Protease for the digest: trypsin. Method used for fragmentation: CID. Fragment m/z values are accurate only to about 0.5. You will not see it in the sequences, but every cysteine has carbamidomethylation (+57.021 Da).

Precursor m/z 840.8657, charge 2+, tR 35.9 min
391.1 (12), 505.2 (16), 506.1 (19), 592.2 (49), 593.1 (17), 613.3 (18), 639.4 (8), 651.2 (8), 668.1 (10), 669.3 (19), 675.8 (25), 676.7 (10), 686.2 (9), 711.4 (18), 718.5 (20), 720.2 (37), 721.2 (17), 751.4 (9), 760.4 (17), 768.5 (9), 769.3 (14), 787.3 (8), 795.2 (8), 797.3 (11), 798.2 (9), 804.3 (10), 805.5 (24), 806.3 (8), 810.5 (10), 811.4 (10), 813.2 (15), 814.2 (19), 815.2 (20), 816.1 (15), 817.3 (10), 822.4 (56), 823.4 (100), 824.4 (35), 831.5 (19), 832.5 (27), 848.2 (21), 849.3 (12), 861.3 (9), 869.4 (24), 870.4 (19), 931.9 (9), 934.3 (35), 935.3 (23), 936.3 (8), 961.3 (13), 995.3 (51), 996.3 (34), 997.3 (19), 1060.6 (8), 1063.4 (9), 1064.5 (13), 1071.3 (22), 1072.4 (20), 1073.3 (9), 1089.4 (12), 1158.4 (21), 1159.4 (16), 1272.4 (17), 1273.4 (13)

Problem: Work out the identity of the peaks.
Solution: 391.1 [y3], 505.2 [y4 or b5-18], 506.1 [b5-17], 592.2 [y5], 593.1 [y5 isotope], 668.1 [b6-18], 686.2 [b6], 720.2 [y6], 721.2 [y6 isotope], 815.2 [b7-18], 848.2 [y7], 849.3 [y7 isotope], 961.3 [b8], 995.3 [y8], 996.3 [y8 isotope], 1071.3 [b9-18], 1089.4 [b9], 1158.4 [y9 or b10-18], 1272.4 [y10 or b11-18]

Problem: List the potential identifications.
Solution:
- GSTYNYFQQSNTDR 99%

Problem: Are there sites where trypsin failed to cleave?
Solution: None.